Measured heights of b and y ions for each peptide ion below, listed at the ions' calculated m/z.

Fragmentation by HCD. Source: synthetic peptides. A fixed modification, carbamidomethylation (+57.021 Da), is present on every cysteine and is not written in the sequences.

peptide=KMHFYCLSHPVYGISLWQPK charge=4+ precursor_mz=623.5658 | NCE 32
m/z 147.1128, I 207, assignment y1
m/z 199.1045, I 22, assignment b3²⁺
m/z 244.1656, I 989, assignment y2
m/z 336.1974, I 54, assignment y5²⁺
m/z 354.1703, I 43, assignment b5²⁺
m/z 372.2242, I 130, assignment y3
m/z 379.7134, I 22, assignment y6²⁺
m/z 397.2016, I 109, assignment b3
m/z 402.1845, I 22, assignment b9³⁺
m/z 434.1856, I 33, assignment b6²⁺
m/z 467.5583, I 65, assignment b11³⁺
m/z 540.9199, I 33, assignment b13³⁺
m/z 544.2701, I 98, assignment b4
m/z 558.3035, I 1000, assignment y4
m/z 595.8320, I 98, assignment y10²⁺
m/z 602.7731, I 511, assignment b9²⁺
m/z 607.6252, I 43, assignment b15³⁺
m/z 651.2996, I 239, assignment b10²⁺
m/z 671.3875, I 348, assignment y5
m/z 700.8337, I 337, assignment b11²⁺
m/z 707.3334, I 54, assignment b5
m/z 758.4196, I 913, assignment y6
m/z 782.3654, I 185, assignment b12²⁺
m/z 810.8762, I 837, assignment b13²⁺
m/z 867.4182, I 185, assignment b14²⁺
m/z 910.9342, I 120, assignment b15²⁺
m/z 928.5251, I 87, assignment y8
m/z 967.4762, I 43, assignment b16²⁺
m/z 980.4481, I 33, assignment b7
m/z 1067.4801, I 87, assignment b8
m/z 1091.5884, I 87, assignment y9
m/z 1204.5391, I 174, assignment b9

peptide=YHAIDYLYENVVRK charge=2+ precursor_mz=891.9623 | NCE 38
m/z 301.1295, I 1000, assignment b2
m/z 303.2139, I 30, assignment y2
m/z 372.1666, I 530, assignment b3
m/z 402.2823, I 30, assignment y3
m/z 485.2507, I 20, assignment b4
m/z 501.3507, I 20, assignment y4
m/z 600.2776, I 40, assignment b5
m/z 615.3937, I 100, assignment y5
m/z 744.4363, I 40, assignment y6
m/z 763.3409, I 20, assignment b6
m/z 810.4307, I 30, assignment y13²⁺
m/z 876.4250, I 10, assignment b7
m/z 907.4996, I 110, assignment y7
m/z 1020.5837, I 90, assignment y8
m/z 1183.6470, I 180, assignment y9
m/z 1298.6740, I 170, assignment y10
m/z 1411.7579, I 160, assignment y11
m/z 1482.7952, I 270, assignment y12

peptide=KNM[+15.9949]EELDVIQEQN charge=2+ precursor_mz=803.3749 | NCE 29
m/z 133.0608, I 380, assignment y1
m/z 261.1194, I 620, assignment y2
m/z 381.1786, I 20, assignment b6²⁺
m/z 390.1619, I 230, assignment y3
m/z 438.6920, I 80, assignment b7²⁺
m/z 488.2262, I 210, assignment b8²⁺
m/z 518.2205, I 280, assignment y4
m/z 519.2231, I 120, assignment b4
m/z 544.7682, I 110, assignment b9²⁺
m/z 608.7975, I 60, assignment b10²⁺
m/z 631.3046, I 150, assignment y5
m/z 648.2657, I 150, assignment b5
m/z 673.3188, I 160, assignment b11²⁺
m/z 730.3730, I 40, assignment y6
m/z 761.3498, I 250, assignment b6
m/z 876.3768, I 550, assignment b7
m/z 975.4452, I 1000, assignment b8
m/z 1088.5293, I 960, assignment b9
m/z 1216.5878, I 290, assignment b10
m/z 1345.6304, I 140, assignment b11

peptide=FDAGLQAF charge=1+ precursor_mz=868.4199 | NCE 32
m/z 166.0863, I 842, assignment y1
m/z 263.1026, I 516, assignment b2
m/z 334.1397, I 379, assignment b3
m/z 365.1819, I 295, assignment y3
m/z 391.1612, I 1000, assignment b4
m/z 504.2453, I 558, assignment b5
m/z 632.3038, I 274, assignment b6
m/z 703.3409, I 179, assignment b7

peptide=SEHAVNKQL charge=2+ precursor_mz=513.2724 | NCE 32
m/z 132.1019, I 90, assignment y1
m/z 217.0819, I 170, assignment b2
m/z 260.1605, I 240, assignment y2
m/z 354.1408, I 830, assignment b3
m/z 383.6957, I 110, assignment b7²⁺
m/z 388.2554, I 140, assignment y3
m/z 405.2350, I 930, assignment y7²⁺
m/z 425.1779, I 1000, assignment b4
m/z 447.7250, I 540, assignment b8²⁺
m/z 502.2984, I 160, assignment y4
m/z 524.2463, I 750, assignment b5
m/z 601.3668, I 190, assignment y5
m/z 638.2892, I 390, assignment b6
m/z 672.4039, I 290, assignment y6
m/z 766.3842, I 520, assignment b7
m/z 809.4628, I 160, assignment y7

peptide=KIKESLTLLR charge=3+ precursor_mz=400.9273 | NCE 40
m/z 175.1190, I 720, assignment y1
m/z 201.1472, I 10, assignment y3²⁺
m/z 242.1863, I 100, assignment b2
m/z 288.2030, I 540, assignment y2
m/z 370.2813, I 20, assignment b3
m/z 401.2871, I 700, assignment y3
m/z 480.2979, I 10, assignment y8²⁺
m/z 499.3239, I 20, assignment b4
m/z 502.3347, I 1000, assignment y4
m/z 586.3559, I 30, assignment b5
m/z 615.4188, I 100, assignment y5
m/z 702.4509, I 100, assignment y6
m/z 831.4935, I 130, assignment y7
m/z 959.5884, I 10, assignment y8

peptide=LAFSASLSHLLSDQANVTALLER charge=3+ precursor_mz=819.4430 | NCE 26
m/z 175.1190, I 105, assignment y1
m/z 185.1284, I 316, assignment b2
m/z 332.1969, I 105, assignment b3
m/z 419.2289, I 53, assignment b4
m/z 530.3297, I 211, assignment y4
m/z 601.3668, I 263, assignment y5
m/z 702.4145, I 1000, assignment y6
m/z 735.8830, I 105, assignment b14²⁺
m/z 771.4016, I 211, assignment b15²⁺
m/z 801.4828, I 316, assignment y7
m/z 828.4230, I 316, assignment b16²⁺
m/z 877.9572, I 421, assignment b17²⁺
m/z 915.5258, I 579, assignment y8
m/z 984.0314, I 316, assignment y18²⁺
m/z 986.5629, I 316, assignment y9
m/z 1019.5500, I 316, assignment y19²⁺
m/z 1027.5571, I 105, assignment b10
m/z 1063.0660, I 474, assignment y20²⁺
m/z 1136.6002, I 474, assignment y21²⁺
m/z 1140.6411, I 105, assignment b11
m/z 1172.1188, I 105, assignment y22²⁺
m/z 1316.6804, I 105, assignment y12

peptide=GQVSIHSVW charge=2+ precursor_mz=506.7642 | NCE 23
m/z 186.0873, I 1000, assignment b2
m/z 205.0972, I 960, assignment y1
m/z 285.1557, I 270, assignment b3
m/z 304.1656, I 20, assignment y2
m/z 372.1878, I 40, assignment b4
m/z 404.7192, I 20, assignment b8²⁺
m/z 414.2242, I 90, assignment y7²⁺
m/z 478.2534, I 30, assignment y8²⁺
m/z 528.2565, I 120, assignment y4
m/z 622.3307, I 40, assignment b6
m/z 641.3406, I 80, assignment y5
m/z 709.3628, I 70, assignment b7
m/z 728.3726, I 760, assignment y6
m/z 808.4312, I 700, assignment b8
m/z 827.4410, I 970, assignment y7

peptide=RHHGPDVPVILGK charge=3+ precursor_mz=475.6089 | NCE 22
m/z 147.1128, I 105, assignment y1
m/z 204.1343, I 316, assignment y2
m/z 216.1167, I 105, assignment b3²⁺
m/z 244.6275, I 263, assignment b4²⁺
m/z 294.1673, I 316, assignment b2
m/z 313.7154, I 421, assignment y6²⁺
m/z 317.2183, I 158, assignment y3
m/z 350.6673, I 947, assignment b6²⁺
m/z 400.2015, I 947, assignment b7²⁺
m/z 430.3024, I 105, assignment y4
m/z 431.2262, I 474, assignment b3
m/z 448.7279, I 158, assignment b8²⁺
m/z 488.2477, I 316, assignment b4
m/z 497.8002, I 316, assignment y10²⁺
m/z 498.2621, I 526, assignment b9²⁺
m/z 529.3708, I 53, assignment y5
m/z 554.8041, I 579, assignment b10²⁺
m/z 566.3297, I 526, assignment y11²⁺
m/z 611.3462, I 211, assignment b11²⁺
m/z 626.4236, I 1000, assignment y6
m/z 639.8569, I 105, assignment b12²⁺
m/z 700.3274, I 53, assignment b6
m/z 725.4920, I 263, assignment y7
m/z 799.3958, I 211, assignment b7
m/z 840.5189, I 53, assignment y8
m/z 937.5717, I 105, assignment y9
m/z 994.5931, I 53, assignment y10

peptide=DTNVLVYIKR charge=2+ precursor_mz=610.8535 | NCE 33
m/z 175.1190, I 140, assignment y1
m/z 217.0819, I 110, assignment b2
m/z 303.2139, I 50, assignment y2
m/z 331.1248, I 350, assignment b3
m/z 339.7185, I 10, assignment y5²⁺
m/z 396.2605, I 20, assignment y6²⁺
m/z 416.2980, I 70, assignment y3
m/z 430.1932, I 250, assignment b4
m/z 445.7947, I 20, assignment y7²⁺
m/z 502.8162, I 60, assignment y8²⁺
m/z 543.2773, I 60, assignment b5
m/z 553.3400, I 30, assignment y9²⁺
m/z 579.3613, I 380, assignment y4
m/z 642.3457, I 20, assignment b6
m/z 678.4297, I 580, assignment y5
m/z 791.5138, I 1000, assignment y6
m/z 890.5822, I 210, assignment y7
m/z 1004.6251, I 150, assignment y8

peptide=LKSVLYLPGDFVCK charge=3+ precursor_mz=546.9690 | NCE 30
m/z 136.0755, I 170, assignment immonium Y
m/z 147.1128, I 40, assignment y1
m/z 242.1863, I 30, assignment b2
m/z 307.1435, I 160, assignment y2
m/z 352.7207, I 10, assignment b6²⁺
m/z 406.2119, I 60, assignment y3
m/z 411.6944, I 1000, assignment y7²⁺
m/z 428.2867, I 30, assignment b4
m/z 468.2364, I 30, assignment y8²⁺
m/z 541.3708, I 80, assignment b5
m/z 553.2803, I 80, assignment y4
m/z 668.3073, I 60, assignment y5
m/z 704.4341, I 360, assignment b6
m/z 725.3287, I 230, assignment y6
m/z 817.5182, I 90, assignment b7
m/z 822.3815, I 680, assignment y7
m/z 935.4655, I 10, assignment y8